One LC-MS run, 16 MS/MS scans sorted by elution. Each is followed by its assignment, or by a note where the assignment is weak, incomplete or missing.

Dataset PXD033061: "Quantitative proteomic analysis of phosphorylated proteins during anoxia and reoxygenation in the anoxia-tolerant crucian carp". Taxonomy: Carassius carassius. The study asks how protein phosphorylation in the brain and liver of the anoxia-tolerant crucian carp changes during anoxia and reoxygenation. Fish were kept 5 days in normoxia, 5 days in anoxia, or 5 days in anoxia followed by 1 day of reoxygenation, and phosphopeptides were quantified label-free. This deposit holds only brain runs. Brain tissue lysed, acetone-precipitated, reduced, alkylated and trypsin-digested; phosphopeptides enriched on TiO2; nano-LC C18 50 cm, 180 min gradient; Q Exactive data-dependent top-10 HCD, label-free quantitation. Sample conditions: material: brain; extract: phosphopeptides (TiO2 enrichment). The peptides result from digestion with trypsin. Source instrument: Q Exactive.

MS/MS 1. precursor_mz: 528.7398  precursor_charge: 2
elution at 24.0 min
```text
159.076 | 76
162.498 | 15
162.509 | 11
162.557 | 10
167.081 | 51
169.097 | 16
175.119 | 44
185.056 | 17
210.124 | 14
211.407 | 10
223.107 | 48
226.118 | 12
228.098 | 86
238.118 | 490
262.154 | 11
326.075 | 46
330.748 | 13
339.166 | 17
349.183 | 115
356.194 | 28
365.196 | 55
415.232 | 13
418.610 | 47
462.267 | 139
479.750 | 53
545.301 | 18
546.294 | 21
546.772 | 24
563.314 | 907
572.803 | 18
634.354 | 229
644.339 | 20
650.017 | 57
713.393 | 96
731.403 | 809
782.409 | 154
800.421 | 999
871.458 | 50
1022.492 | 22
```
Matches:
- SAS[Phospho]PATLSSR - 99%
Formula: C39H70N13O19P | From protein: TOM1-like protein 2 isoform X1 (LOC113056243, A0A6P6L565)
Fragment assignments: y8-H3PO4 at 800.421; y5 at 563.314; y7 at 731.403; y6 at 634.354; y4 at 462.267; y3 at 349.183; y7-H2O at 713.393; b3-H3PO4 at 228.098; b2 at 159.076; prec-H3PO4++ at 479.750; y9-H3PO4 at 871.458; b3 at 326.075; y1 at 175.119; y5-H2O at 545.301; PA internal at 169.097; y2 at 262.154

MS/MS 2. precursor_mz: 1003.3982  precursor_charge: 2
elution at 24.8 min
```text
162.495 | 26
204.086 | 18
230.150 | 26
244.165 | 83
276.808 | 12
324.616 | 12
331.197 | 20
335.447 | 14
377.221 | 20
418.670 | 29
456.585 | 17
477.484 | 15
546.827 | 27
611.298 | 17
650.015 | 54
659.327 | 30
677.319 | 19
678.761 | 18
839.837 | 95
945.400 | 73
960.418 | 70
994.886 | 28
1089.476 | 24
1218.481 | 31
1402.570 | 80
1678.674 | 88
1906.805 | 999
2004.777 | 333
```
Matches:
- TKFDS[Phospho]EEEGDEEQASPK - 90%
Formula: C79H121N20O39P | From protein: Lupus La protein homolog (LOC113090919, A0A6P6NTW3)
Fragment assignments: y15-H3PO4++ at 839.837; y15-H3PO4 at 1678.674; y2 at 244.165; y9 at 960.418; y6 at 659.327; prec-NH3++ at 994.886; b2 at 230.150; y10 at 1089.476; y3 at 331.197; b3 at 377.221

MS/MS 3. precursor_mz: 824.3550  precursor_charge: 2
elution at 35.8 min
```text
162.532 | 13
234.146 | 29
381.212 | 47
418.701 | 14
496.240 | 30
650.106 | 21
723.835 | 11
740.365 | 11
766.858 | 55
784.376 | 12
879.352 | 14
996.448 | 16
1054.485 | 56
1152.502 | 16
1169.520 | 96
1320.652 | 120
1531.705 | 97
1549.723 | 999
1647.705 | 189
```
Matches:
- NDVS[Phospho]RENSAVDFSK - 65%
- NDVSRENS[Phospho]AVDFSK - 25%
The peaks do not settle the modification site.
Fragment assignments for the leading candidate: prec at 1647.705; y12-H3PO4 at 1320.652; b11-H3PO4 at 1169.520; b10-H3PO4 at 1054.485; y3 at 381.212; y4 at 496.240; y2 at 234.146; y9 at 996.448

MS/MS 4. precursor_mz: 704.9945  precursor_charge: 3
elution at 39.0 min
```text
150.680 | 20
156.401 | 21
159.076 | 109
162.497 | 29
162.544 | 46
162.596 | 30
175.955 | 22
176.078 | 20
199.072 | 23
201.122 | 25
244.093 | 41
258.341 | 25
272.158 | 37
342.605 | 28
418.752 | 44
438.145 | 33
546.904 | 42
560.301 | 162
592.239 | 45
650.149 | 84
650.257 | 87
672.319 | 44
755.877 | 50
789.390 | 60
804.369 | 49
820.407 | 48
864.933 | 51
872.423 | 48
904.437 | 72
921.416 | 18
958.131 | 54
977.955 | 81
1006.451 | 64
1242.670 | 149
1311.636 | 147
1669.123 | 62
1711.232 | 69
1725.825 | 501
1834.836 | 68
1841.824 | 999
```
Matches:
- TGISEESS[Phospho]PKLDQTPQSTK - 50%
- TGIS[Phospho]EESSPKLDQTPQSTK - 25%
- TGISEES[Phospho]SPKLDQTPQSTK - 10%
The peaks do not settle the modification site.
From protein: E3 SUMO-protein ligase RanBP2 (ranbp2, A0A6P6Q4Y4)
Fragment assignments for the leading candidate: y16 at 1841.824; y5 at 560.301; y11 at 1242.670; b2 at 159.076; y17++ at 977.955; y8 at 904.437; y18++ at 1006.451; y14-H2O++ at 804.369; y16-H3PO4++ at 872.423; DQ internal at 244.093; b3 at 272.158; IS internal at 201.122; y16++ at 921.416

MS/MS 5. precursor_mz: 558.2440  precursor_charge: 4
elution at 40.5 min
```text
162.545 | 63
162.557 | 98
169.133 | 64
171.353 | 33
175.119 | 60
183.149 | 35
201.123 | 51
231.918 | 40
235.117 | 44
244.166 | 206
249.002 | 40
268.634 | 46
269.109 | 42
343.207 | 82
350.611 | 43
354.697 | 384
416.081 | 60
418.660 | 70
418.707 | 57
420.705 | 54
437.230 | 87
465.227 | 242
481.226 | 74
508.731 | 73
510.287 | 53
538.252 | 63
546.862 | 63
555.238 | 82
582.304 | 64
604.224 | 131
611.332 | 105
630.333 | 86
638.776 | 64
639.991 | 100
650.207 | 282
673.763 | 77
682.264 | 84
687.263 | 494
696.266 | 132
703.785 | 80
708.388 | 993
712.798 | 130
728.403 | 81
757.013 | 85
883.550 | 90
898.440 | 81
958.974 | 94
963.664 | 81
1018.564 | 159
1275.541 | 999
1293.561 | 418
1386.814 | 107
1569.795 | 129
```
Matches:
- [Gln->pyro-Glu]-QRRHS[Phospho]DFC[Carbamidomethyl]GPSMPVMHPK - 90%
Formula: C91H141N30O28PS3 | From protein: MAP/microtubule affinity-regulating kinase 3 (mark4a, A0A6P6K779)
Fragment assignments: y6 at 708.388; b11-H2O++ at 687.263; b11-H3PO4 at 1293.561; y6++ at 354.697; PVMH internal at 465.227; y2 at 244.166; b11++ at 696.266; b9++ at 604.224; b12-H3PO4++ at 712.798; y5 at 611.332; b9-H3PO4++ at 555.238; HP internal at 235.117; MH internal at 269.109

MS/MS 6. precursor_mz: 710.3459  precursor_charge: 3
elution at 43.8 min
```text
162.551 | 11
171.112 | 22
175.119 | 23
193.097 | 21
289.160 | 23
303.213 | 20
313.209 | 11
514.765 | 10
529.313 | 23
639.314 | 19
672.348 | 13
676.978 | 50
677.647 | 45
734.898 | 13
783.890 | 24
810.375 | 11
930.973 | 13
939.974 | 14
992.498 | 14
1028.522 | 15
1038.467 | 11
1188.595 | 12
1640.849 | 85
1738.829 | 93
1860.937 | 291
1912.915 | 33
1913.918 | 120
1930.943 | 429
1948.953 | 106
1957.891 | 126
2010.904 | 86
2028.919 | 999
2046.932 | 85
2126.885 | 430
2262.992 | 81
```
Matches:
- AVGYGDQTMLVQRT[Phospho]PEKR - 75%
- AVGYGDQT[Phospho]MLVQRTPEKR - 15%
The peaks do not settle the modification site.
From protein: non-specific serine/threonine protein kinase (LOC113077355, A0A6P6N8M0)
Fragment assignments for the leading candidate: y16-H3PO4 at 1860.937; y14 at 1738.829; y14-H3PO4 at 1640.849; y12++ at 783.890; y1 at 175.119; y4 at 529.313; b2 at 171.112; y2 at 303.213; y12-H3PO4++ at 734.898; y16-H3PO4++ at 930.973

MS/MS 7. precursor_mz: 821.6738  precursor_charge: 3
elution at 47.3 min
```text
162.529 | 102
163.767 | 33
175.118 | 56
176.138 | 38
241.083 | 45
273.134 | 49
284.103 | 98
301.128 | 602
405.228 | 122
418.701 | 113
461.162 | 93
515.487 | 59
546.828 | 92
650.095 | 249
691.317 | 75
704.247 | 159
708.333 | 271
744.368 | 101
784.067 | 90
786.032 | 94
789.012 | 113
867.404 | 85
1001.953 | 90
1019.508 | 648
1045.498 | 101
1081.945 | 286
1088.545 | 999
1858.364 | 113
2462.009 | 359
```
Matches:
- YHC[Carbamidomethyl]ENPTSC[Carbamidomethyl]KS[Phospho]PTLSTDVMR - 85%
Formula: C97H156N29O38PS3 | From protein: IQ motif and SEC7 domain-containing protein 3 (LOC113057423, A0A6P6L7W7)
Fragment assignments: y10-H3PO4 at 1088.545; y9 at 1019.508; b2 at 301.128; y18++ at 1081.945; y6 at 708.333; b5 at 704.247; y3 at 405.228; prec-H3PO4+++ at 789.012; b3 at 461.162; y6-NH3 at 691.317; y1 at 175.118; a2 at 273.134

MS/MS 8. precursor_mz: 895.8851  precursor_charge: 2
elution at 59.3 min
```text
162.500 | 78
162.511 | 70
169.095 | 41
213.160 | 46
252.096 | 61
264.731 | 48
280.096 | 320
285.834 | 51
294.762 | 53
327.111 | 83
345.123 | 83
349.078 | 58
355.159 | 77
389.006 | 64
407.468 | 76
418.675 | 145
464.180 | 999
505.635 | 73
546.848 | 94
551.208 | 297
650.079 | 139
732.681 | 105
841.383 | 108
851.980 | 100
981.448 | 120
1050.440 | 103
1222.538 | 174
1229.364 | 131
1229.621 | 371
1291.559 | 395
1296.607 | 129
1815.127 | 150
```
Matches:
- RLSQSS[Phospho]LESATSPSC[Carbamidomethyl]T - 35%
- RLSQS[Phospho]SLESATSPSC[Carbamidomethyl]T - 25%
- RLS[Phospho]QSSLESATSPSC[Carbamidomethyl]T - 20%
- RLSQSSLES[Phospho]ATSPSC[Carbamidomethyl]T - 5%
The peaks do not settle the modification site.
From protein: Regulating synaptic membrane exocytosis protein 3-like (LOC113119487, A0A6P6RH70)
Fragment assignments for the leading candidate: y4 at 464.180; b12-H3PO4 at 1229.621; y2 at 280.096; y5 at 551.208; b11-H2O at 1222.538; b8 at 981.448; PSC[Carbamidomethyl]-H2O internal at 327.111; PSC[Carbamidomethyl] internal at 345.123

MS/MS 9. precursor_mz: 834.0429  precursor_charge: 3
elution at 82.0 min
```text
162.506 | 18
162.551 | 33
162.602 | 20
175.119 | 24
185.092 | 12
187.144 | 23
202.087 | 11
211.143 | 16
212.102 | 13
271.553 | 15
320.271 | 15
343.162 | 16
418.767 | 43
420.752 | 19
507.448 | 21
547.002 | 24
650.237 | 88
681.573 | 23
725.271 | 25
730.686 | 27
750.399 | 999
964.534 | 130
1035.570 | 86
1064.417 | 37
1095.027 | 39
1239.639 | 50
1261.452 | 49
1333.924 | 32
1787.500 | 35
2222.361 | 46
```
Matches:
- SEDS[Phospho]EDKQYVGFATLPNQVHR - 45%
- S[Phospho]EDSEDKQYVGFATLPNQVHR - 45%
The peaks do not settle the modification site.
From protein: Septin (LOC113052760, A0A6P6KND6)
Fragment assignments for the leading candidate: y6 at 750.399; y8 at 964.534; y9 at 1035.570; y11 at 1239.639; b10 at 1261.452; b9-H3PO4 at 1064.417; y1 at 175.119; LP internal at 211.143; PN internal at 212.102

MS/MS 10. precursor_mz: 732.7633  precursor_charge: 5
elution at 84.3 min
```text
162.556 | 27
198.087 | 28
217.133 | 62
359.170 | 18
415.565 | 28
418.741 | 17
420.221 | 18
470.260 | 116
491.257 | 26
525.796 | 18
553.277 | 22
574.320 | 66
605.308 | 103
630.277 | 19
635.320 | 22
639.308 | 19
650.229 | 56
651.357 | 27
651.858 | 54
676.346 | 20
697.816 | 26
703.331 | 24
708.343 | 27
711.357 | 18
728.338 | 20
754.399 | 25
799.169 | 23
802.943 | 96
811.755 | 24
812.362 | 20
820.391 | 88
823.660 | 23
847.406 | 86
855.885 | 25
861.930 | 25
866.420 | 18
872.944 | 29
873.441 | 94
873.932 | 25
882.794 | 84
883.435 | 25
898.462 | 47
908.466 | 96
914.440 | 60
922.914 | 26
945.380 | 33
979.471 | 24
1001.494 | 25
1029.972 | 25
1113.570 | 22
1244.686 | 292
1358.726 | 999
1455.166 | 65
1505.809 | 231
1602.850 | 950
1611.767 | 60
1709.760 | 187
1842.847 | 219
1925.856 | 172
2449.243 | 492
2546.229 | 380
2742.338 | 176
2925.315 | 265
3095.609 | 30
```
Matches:
- GSAPGPPAAGGPPVPSRPGAS[Phospho]PDPFGGPPPQVPSRPNR - 60%
- GSAPGPPAAGGPPVPS[Phospho]RPGASPDPFGGPPPQVPSRPNR - 30%
The peaks do not settle the modification site.
Fragment assignments for the leading candidate: y13 at 1358.726; y15 at 1602.850; y24-H3PO4 at 2449.243; y11 at 1244.686; y14 at 1505.809; b11 at 820.391; y10++ at 574.320; b21-H2O++ at 914.440; y32-H3PO4 at 3095.609; b3-H2O at 198.087; y11+++ at 415.565; y12++ at 651.357; b14 at 1113.570; PFGGPP internal at 553.277; b8 at 635.320; y9++ at 525.796; PFGG internal at 359.170

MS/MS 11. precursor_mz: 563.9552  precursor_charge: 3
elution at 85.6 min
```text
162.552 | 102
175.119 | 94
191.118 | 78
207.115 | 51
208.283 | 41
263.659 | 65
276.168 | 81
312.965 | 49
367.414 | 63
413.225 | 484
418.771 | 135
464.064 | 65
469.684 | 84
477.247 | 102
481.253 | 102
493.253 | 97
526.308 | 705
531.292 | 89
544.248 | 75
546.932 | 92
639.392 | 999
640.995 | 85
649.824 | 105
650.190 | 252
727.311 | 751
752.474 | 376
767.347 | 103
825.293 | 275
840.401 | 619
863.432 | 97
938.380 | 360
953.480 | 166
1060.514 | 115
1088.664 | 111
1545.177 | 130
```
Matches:
- SRPAS[Phospho]MDLLLLHTR - 60%
- S[Phospho]RPASMDLLLLHTR - 35%
The peaks do not settle the modification site.
Fragment assignments for the leading candidate: y5 at 639.392; b7-H3PO4 at 727.311; y4 at 526.308; b8-H3PO4 at 840.401; y3 at 413.225; y6 at 752.474; b8 at 938.380; b7 at 825.293; b9-H3PO4 at 953.480; b5-H3PO4 at 481.253; b9-H3PO4++ at 477.247; y1 at 175.119; prec-H3PO4+++ at 531.292; y2 at 276.168; y4++ at 263.659; y3++ at 207.115

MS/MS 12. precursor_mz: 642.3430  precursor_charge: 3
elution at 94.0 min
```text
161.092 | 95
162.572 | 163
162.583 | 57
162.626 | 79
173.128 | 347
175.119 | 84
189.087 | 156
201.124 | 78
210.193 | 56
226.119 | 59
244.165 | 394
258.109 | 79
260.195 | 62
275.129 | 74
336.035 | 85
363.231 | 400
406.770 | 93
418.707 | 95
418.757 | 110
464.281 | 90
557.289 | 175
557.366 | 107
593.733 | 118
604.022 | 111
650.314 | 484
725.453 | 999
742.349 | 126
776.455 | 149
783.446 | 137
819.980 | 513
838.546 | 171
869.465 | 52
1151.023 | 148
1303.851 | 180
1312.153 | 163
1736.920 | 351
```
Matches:
- STSGS[Phospho]PSKFKLPAISLPK - 60%
- STSGSPS[Phospho]KFKLPAISLPK - 25%
The peaks do not settle the modification site.
From protein: Protein AHNAK2 (LOC113057207, A0A6P6L6M2)
Fragment assignments for the leading candidate: y7 at 725.453; y16-H3PO4++ at 819.980; y7++ at 363.231; y2 at 244.165; y16 at 1736.920; IS-CO internal at 173.128; y8 at 838.546; b2 at 189.087; y15-H3PO4++ at 776.455; y5 at 557.366; a2 at 161.092; b3-H2O at 258.109; IS internal at 201.124

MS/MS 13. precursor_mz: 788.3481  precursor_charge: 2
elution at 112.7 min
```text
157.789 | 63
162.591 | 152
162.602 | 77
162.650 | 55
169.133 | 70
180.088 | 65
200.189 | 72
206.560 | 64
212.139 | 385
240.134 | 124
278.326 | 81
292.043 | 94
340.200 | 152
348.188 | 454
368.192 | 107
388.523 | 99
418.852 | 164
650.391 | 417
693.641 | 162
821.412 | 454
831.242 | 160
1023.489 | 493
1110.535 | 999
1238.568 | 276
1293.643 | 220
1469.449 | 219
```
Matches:
- GS[Phospho]LGASAMC[Carbamidomethyl]SIIGGSK - 90%
Formula: C60H107N18O25PS2
Fragment assignments: y11 at 1110.535; y10 at 1023.489; y4 at 348.188; y8 at 821.412; y13 at 1238.568; b3-H3PO4 at 240.134; b5-H3PO4 at 368.192

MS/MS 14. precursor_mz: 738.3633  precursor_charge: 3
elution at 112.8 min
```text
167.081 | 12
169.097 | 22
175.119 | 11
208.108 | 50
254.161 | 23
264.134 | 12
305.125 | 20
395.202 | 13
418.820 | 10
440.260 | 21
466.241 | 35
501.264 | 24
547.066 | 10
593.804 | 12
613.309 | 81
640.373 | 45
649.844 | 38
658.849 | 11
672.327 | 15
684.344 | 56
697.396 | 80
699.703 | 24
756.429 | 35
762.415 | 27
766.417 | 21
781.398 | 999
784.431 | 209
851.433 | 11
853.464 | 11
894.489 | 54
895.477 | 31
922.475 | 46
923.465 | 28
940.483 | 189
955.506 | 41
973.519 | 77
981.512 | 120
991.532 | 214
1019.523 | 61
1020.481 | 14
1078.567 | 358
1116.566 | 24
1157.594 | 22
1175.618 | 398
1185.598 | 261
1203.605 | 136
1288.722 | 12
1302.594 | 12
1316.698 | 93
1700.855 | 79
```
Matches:
- RPSVSLGSSS[Phospho]PPSLPAFAGYR - 75%
- RPSVSLGSS[Phospho]SPPSLPAFAGYR - 25%
The peaks do not settle the modification site.
From protein: Rho GTPase-activating protein 35 (arhgap35a, A0A6P6QZ83)
Fragment assignments for the leading candidate: y7 at 781.398; y11 at 1175.618; y10 at 1078.567; b8 at 784.431; b10-H3PO4 at 940.483; y9 at 981.512; y5 at 613.309; b7 at 697.396; y6 at 684.344; y8 at 894.489; b6 at 640.373; y4 at 466.241; b2 at 254.161; PA internal at 169.097; b4 at 440.260; b8-H2O at 766.417; y20-NH3++ at 1020.481; y3 at 395.202; y1 at 175.119

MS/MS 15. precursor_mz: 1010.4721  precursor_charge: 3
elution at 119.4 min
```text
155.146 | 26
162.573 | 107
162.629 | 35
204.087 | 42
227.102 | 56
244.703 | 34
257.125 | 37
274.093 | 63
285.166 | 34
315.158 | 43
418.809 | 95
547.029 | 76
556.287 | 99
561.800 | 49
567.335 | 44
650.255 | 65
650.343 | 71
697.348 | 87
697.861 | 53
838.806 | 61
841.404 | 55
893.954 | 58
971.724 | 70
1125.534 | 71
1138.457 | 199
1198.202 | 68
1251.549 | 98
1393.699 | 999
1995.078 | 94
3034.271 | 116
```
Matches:
- RQTST[Phospho]PNASDLEQQPEINVEEWLHK - 45%
- RQTS[Phospho]TPNASDLEQQPEINVEEWLHK - 25%
- RQT[Phospho]STPNASDLEQQPEINVEEWLHK - 15%
- RQTSTPNAS[Phospho]DLEQQPEINVEEWLHK - 5%
The peaks do not settle the modification site.
From protein: Phosphorylase b kinase regulatory subunit (phkb, A0A6P6KGH3)
Fragment assignments for the leading candidate: y11 at 1393.699; b10 at 1138.457; b5-H3PO4 at 556.287; b11 at 1251.549; y11++ at 697.348; PE internal at 227.102; y6 at 841.404; QQ internal at 257.125; b2 at 285.166

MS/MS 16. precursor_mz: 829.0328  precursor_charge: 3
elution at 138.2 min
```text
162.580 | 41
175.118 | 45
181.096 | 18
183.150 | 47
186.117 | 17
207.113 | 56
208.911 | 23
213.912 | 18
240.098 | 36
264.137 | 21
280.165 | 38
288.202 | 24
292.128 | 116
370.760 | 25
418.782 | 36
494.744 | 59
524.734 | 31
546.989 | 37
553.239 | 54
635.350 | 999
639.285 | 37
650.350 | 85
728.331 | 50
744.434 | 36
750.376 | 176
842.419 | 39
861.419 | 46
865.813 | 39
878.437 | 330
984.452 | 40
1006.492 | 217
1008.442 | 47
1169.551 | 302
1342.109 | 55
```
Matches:
- AYQS[Phospho]PQALS[Phospho]PIYQQDPYSIR - 90%
Formula: C105H159N27O39P2 | From protein: Tensin-1-like isoform X1 (LOC113050734, A0A6P6KCV3)
Fragment assignments: y5 at 635.350; y7 at 878.437; y9 at 1169.551; y8 at 1006.492; y6 at 750.376; YQ internal at 292.128; y8-H2O++ at 494.744; a2 at 207.113; b7-H3PO4 at 728.331; y1 at 175.118; y2 at 288.202